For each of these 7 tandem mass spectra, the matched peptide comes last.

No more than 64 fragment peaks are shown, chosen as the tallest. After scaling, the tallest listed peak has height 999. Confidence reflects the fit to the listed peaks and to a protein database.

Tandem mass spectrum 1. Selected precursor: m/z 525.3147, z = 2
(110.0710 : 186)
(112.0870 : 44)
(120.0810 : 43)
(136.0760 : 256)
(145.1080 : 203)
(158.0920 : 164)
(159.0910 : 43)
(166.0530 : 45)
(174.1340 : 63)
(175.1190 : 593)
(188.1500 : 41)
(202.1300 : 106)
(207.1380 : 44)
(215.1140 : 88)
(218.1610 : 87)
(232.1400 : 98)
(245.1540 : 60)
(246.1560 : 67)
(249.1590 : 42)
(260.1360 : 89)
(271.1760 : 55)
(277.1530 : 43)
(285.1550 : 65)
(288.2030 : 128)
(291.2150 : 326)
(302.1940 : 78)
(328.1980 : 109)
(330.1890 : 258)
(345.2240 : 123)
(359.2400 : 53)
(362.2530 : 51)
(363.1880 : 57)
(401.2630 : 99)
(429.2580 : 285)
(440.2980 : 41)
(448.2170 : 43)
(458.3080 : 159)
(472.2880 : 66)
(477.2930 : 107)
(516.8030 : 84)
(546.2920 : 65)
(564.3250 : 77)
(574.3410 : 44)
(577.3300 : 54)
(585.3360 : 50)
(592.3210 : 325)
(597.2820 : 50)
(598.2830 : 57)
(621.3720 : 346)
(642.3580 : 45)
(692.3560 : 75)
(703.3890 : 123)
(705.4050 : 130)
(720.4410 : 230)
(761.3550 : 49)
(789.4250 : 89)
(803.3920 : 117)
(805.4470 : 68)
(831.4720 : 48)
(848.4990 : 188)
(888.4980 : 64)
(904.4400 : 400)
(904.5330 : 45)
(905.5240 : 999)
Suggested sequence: [+144.1021]-GQVYILGR
Match probability: 0.99
Peak identities: y1 = 175.1190 | y2 = 232.1400 | y3 = 345.2240 | y4 = 458.3080 | y5 = 621.3720 | y6 = 720.4410 | y7 = 848.4990 | b1 = 202.1300 | b2 = 330.1890 | b3 = 429.2580 | b4 = 592.3210 | b5 = 705.4050 | y1-NH3 = 158.0920 | y2-NH3 = 215.1140 | y3-NH3 = 328.1980 | y4-H2O = 440.2980 | y7-NH3 = 831.4720 | a1 = 174.1340 | a2 = 302.1940 | a3 = 401.2630 | a4 = 564.3250 | precursor-NH3²⁺ = 516.8030 | internal YI-CO = 249.1590 | internal YI = 277.1530 | imm. R-NH3 = 112.0870 | imm. Y = 136.0760 | intact tag = 145.1080

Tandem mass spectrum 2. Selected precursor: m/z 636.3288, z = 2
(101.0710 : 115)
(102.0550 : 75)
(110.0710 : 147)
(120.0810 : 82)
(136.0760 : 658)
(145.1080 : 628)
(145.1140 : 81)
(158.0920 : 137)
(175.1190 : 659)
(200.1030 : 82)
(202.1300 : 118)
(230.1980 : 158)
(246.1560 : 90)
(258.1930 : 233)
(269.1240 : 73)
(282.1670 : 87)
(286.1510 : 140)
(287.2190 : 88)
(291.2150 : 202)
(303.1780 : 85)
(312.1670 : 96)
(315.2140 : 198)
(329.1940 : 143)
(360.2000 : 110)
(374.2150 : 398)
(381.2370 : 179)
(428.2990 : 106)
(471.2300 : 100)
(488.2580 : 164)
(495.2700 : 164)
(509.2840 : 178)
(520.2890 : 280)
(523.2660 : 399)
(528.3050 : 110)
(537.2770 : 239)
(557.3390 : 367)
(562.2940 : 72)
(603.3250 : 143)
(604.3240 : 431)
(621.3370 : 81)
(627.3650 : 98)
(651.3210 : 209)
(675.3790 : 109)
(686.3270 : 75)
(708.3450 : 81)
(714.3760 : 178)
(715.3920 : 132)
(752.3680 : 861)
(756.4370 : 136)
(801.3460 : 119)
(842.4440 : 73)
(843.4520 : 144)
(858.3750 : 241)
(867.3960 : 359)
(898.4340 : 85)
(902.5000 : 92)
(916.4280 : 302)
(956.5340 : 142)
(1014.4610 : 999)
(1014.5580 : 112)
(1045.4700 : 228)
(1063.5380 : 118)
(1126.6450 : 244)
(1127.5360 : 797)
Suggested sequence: [+144.1021]-IFDTYGGAQR
Match probability: 0.99
Peak identities: y1 = 175.1190 | y2 = 303.1780 | y3 = 374.2150 | y5 = 488.2580 | y6 = 651.3210 | y7 = 752.3680 | y8 = 867.3960 | y9 = 1014.4610 | b1 = 258.1930 | b3 = 520.2890 | b4 = 621.3370 | y1-NH3 = 158.0920 | y2-NH3 = 286.1510 | y5-NH3 = 471.2300 | b4-H2O = 603.3250 | a1 = 230.1980 | internal AQ = 200.1030 | imm. Q = 101.0710 | imm. F = 120.0810 | imm. Y = 136.0760 | intact tag = 145.1080

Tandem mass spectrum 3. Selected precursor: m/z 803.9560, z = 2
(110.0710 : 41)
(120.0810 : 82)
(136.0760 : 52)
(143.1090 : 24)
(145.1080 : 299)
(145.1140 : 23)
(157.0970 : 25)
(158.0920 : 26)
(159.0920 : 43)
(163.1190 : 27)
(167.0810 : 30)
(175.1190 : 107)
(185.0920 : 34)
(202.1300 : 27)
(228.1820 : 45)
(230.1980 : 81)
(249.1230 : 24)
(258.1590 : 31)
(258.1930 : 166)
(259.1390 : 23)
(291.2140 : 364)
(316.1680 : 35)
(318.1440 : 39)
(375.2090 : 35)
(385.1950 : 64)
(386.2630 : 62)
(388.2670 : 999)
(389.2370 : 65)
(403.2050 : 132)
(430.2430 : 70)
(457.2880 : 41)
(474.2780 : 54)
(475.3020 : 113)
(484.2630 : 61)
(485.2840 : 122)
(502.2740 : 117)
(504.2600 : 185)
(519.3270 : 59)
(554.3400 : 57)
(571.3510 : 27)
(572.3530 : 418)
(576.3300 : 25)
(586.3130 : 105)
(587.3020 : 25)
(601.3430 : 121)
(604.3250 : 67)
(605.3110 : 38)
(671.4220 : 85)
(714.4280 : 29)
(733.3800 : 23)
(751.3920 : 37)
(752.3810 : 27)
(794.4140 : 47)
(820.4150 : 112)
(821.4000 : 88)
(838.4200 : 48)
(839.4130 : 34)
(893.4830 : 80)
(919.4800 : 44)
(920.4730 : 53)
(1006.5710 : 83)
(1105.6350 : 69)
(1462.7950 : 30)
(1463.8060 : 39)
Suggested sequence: [+144.1021]-GGGSVVIVGSVAGFTR
Match probability: 0.99
Peak identities: y1 = 175.1190 | y8 = 794.4140 | y9 = 893.4830 | y10 = 1006.5710 | y11 = 1105.6350 | b1 = 202.1300 | b4 = 403.2050 | b5 = 502.2740 | b6 = 601.3430 | b7 = 714.4280 | y1-NH3 = 158.0920 | y2-H2O = 258.1590 | y2-NH3 = 259.1390 | b4-H2O = 385.1950 | b5-H2O = 484.2630 | a4 = 375.2090 | a5 = 474.2780 | imm. F = 120.0810 | intact tag = 145.1080

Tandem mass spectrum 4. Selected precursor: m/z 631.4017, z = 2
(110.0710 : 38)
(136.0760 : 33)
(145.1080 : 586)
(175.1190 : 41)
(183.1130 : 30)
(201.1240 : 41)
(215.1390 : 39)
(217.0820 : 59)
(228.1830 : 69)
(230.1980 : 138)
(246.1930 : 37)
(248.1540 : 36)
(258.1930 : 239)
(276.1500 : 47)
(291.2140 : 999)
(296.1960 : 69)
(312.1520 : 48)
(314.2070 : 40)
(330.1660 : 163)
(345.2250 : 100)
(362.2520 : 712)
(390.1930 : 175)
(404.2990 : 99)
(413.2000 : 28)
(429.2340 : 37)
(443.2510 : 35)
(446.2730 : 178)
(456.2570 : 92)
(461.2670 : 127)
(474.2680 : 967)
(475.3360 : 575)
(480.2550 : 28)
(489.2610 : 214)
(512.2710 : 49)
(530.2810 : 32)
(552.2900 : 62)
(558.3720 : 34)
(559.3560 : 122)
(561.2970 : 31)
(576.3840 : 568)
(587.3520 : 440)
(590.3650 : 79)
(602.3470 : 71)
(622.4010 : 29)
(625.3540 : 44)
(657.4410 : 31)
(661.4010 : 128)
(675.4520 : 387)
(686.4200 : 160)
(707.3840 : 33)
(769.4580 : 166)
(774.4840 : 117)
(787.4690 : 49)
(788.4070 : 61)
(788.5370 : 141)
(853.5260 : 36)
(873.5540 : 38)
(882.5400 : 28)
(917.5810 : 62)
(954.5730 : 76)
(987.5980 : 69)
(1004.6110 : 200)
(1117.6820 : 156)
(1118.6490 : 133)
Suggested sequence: [+144.1021]-LSEIVTLAK[+144.1021]
Match probability: 0.99
Peak identities: y1 = 291.2140 | y2 = 362.2520 | y3 = 475.3360 | y4 = 576.3840 | y5 = 675.4520 | y6 = 788.5370 | y7 = 917.5810 | y8 = 1004.6110 | b1 = 258.1930 | b2 = 345.2250 | b3 = 474.2680 | b4 = 587.3520 | b5 = 686.4200 | b6 = 787.4690 | y4-H2O = 558.3720 | y4-NH3 = 559.3560 | y5-H2O = 657.4410 | b3-H2O = 456.2570 | b6-H2O = 769.4580 | b7-H2O = 882.5400 | a1 = 230.1980 | a3 = 446.2730 | precursor-H2O²⁺ = 622.4010 | internal VT-H2O = 183.1130 | internal VT = 201.1240 | internal TL = 215.1390 | internal SE = 217.0820 | internal IVT-H2O = 296.1960 | internal IVT = 314.2070 | internal SEI = 330.1660 | internal SEIV = 429.2340 | internal EIVT = 443.2510 | intact tag = 145.1080

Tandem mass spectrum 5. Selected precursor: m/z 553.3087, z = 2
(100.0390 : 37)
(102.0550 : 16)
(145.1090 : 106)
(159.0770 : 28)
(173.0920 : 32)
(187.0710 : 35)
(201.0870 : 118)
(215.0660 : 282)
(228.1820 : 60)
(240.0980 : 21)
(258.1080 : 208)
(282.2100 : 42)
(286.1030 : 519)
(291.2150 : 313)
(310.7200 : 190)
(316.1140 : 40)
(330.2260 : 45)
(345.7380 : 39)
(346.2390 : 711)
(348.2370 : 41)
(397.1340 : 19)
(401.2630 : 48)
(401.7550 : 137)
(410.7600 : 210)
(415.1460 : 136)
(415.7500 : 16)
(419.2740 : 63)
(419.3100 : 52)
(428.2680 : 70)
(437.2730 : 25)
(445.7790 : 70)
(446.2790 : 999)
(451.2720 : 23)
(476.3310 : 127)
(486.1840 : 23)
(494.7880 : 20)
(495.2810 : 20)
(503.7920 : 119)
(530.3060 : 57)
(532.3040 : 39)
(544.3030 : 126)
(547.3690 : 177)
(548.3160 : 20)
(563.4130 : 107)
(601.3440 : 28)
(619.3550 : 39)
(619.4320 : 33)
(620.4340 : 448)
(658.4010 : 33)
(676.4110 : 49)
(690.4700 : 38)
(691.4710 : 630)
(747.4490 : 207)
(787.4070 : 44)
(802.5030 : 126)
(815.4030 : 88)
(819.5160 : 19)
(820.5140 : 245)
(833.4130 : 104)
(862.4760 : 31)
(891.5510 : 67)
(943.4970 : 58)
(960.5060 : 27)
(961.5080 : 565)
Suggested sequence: [+42.0106]-GDAEAGK[+144.1021]K[+144.1021]
Match probability: 0.99
Peak identities: y1 = 291.2150 | y2 = 563.4130 | y3 = 620.4340 | y4 = 691.4710 | y4²⁺ = 346.2390 | y5 = 820.5140 | y5²⁺ = 410.7600 | y6 = 891.5510 | y6²⁺ = 446.2790 | y7²⁺ = 503.7920 | b1 = 100.0390 | b2 = 215.0660 | b3 = 286.1030 | b4 = 415.1460 | b5 = 486.1840 | b7 = 815.4030 | y5-H2O = 802.5030 | y5-H2O²⁺ = 401.7550 | y6-H2O²⁺ = 437.2730 | y7-H2O²⁺ = 494.7880 | y7-NH3²⁺ = 495.2810 | b4-H2O = 397.1340 | a2 = 187.0710 | a3 = 258.1080 | a7 = 787.4070 | precursor-H2O²⁺ = 544.3030 | internal AE-CO = 173.0920 | internal AE = 201.0870 | internal DAE = 316.1140 | internal GK[+144.1021] = 330.2260 | internal AGK[+144.1021] = 401.2630 | internal EAGK[+144.1021] = 530.3060 | imm. E = 102.0550 | intact tag = 145.1090

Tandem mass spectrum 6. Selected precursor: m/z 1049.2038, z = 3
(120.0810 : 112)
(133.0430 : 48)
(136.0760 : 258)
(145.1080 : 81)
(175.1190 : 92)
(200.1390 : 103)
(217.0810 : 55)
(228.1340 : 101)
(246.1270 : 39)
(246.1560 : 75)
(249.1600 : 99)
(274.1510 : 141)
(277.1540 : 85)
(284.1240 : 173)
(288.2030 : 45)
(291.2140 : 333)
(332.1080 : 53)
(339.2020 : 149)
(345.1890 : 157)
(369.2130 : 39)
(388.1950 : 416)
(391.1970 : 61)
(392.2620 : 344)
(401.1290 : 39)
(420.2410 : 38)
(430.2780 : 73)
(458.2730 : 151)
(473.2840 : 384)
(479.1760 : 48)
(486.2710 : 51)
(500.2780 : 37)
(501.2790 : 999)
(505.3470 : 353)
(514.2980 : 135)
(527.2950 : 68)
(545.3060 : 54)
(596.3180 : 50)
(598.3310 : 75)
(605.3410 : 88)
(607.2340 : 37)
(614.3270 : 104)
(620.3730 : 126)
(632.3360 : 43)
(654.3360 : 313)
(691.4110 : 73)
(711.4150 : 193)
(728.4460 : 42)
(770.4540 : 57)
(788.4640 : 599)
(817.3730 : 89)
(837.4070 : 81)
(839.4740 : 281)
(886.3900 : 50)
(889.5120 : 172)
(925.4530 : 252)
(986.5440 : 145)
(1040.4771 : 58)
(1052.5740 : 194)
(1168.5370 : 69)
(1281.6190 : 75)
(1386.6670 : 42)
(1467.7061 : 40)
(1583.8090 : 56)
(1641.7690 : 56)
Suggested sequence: [+144.1021]-ENIPLQFSEDC[+57.0215]LYLNIYTPADLTK[+144.1021]
Match probability: 0.99
Peak identities: y1 = 291.2140 | y2 = 392.2620 | y3 = 505.3470 | y4 = 620.3730 | y5 = 691.4110 | y6 = 788.4640 | y7 = 889.5120 | y8 = 1052.5740 | b1 = 274.1510 | b2 = 388.1950 | b3 = 501.2790 | b4 = 598.3310 | b5 = 711.4150 | b6 = 839.4740 | b7 = 986.5440 | y6-H2O = 770.4540 | a1 = 246.1560 | a3 = 473.2840 | internal NI-CO = 200.1390 | internal SE = 217.0810 | internal NI = 228.1340 | internal LY-CO = 249.1600 | internal LY = 277.1540 | internal PAD = 284.1240 | internal SED = 332.1080 | internal PLQ = 339.2020 | internal YLN = 391.1970 | internal FSED = 479.1760 | internal PLQF = 486.2710 | imm. F = 120.0810 | imm. C(cam) = 133.0430 | imm. Y = 136.0760 | intact tag = 145.1080

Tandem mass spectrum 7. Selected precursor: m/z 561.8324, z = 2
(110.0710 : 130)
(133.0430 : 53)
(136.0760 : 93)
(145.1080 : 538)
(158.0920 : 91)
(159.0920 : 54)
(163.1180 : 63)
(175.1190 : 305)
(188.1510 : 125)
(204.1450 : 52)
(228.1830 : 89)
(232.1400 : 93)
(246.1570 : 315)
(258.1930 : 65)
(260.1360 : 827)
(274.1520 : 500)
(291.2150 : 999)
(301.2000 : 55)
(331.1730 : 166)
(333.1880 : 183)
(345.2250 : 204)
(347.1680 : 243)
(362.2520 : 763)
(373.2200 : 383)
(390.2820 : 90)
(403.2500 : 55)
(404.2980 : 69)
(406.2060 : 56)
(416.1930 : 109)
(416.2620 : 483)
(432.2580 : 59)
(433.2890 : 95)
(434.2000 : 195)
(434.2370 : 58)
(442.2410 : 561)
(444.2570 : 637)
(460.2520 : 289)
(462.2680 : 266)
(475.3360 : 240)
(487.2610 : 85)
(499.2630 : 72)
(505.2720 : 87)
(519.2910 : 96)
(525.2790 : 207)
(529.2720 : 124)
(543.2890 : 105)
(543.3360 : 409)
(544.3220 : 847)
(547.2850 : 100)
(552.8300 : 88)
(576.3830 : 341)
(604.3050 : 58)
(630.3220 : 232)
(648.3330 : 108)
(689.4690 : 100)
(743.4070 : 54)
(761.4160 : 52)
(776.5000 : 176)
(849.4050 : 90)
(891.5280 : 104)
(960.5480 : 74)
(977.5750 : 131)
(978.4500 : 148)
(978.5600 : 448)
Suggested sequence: [+144.1021]-SDSLTLAK[+144.1021]
Match probability: 0.99
Peak identities: y1 = 291.2150 | y2 = 362.2520 | y3 = 475.3360 | y4 = 576.3830 | y5 = 689.4690 | y6 = 776.5000 | y7 = 891.5280 | b1 = 232.1400 | b2 = 347.1680 | b3 = 434.2000 | b4 = 547.2850 | b5 = 648.3330 | b6 = 761.4160 | y2-NH3 = 345.2250 | b3-H2O = 416.1930 | b4-H2O = 529.2720 | b5-H2O = 630.3220 | b6-H2O = 743.4070 | a1 = 204.1450 | a3 = 406.2060 | a4 = 519.2910 | precursor-H2O²⁺ = 552.8300 | intact tag = 145.1080

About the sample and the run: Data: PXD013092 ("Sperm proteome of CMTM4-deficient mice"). Source organism: Mus musculus. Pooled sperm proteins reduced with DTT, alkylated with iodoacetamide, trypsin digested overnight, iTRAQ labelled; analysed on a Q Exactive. Conditions of this sample: material: sperm; itraq mix: Cmtm4 knockout and wild type. Digestion of the proteins employed trypsin. Spectrometer: Q Exactive.